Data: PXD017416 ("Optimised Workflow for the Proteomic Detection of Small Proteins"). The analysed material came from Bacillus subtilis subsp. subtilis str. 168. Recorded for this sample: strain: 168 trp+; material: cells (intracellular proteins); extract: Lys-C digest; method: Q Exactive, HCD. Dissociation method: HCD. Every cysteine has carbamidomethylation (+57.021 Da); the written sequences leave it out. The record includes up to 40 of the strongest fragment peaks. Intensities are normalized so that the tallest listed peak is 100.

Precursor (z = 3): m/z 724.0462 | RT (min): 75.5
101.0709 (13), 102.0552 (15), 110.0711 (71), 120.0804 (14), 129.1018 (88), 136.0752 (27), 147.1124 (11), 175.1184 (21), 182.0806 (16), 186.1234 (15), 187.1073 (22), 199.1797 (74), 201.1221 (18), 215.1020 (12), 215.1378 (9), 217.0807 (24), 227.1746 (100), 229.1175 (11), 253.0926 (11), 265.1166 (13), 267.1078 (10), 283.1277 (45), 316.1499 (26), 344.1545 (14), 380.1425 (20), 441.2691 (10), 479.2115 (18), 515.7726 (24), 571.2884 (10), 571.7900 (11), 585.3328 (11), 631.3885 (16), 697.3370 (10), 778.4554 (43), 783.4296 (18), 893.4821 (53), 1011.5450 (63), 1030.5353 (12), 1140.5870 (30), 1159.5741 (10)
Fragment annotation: 175.1184 = y1+ +R, 631.3885 = y5+, 778.4554 = y6+ +F, 893.4821 = y7+ +D, 1030.5353 = y8+ +H, 515.7726 = y8++, 1159.5741 = y9+ +E, 229.1175 = b2+ +EV, 585.3328 = b5+ +RLS, 783.4296 = b7+ +PT, 1011.5450 = b9+ +ID, 1140.5870 = b10+ +E, 571.2884 = y9-H2O++, 102.0552 = a1+, 201.1221 = a2+, 215.1378 = TI internal, 253.0926 = HD internal, 267.1078 = EH internal, 110.0711 = imm. H, 120.0804 = imm. F, 571.7900 = y9-H2O++ isotope
Possible identities:
#1 EVRLSPTIDEHDFNTKLR [99%]
PTMs: none; Chemical formula: C94H152N28O31; Calculated mass: 2169.1178 Da; Matched intensity: 46%; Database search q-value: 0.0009; From protein: Translation initiation factor IF-3 (infC, P55872); Position in protein: 88-105; Taxon: Bacillus subtilis; Order not shown by the fragments: E1-V2, R3-S5, P6-T7, I8-D9, N14-L17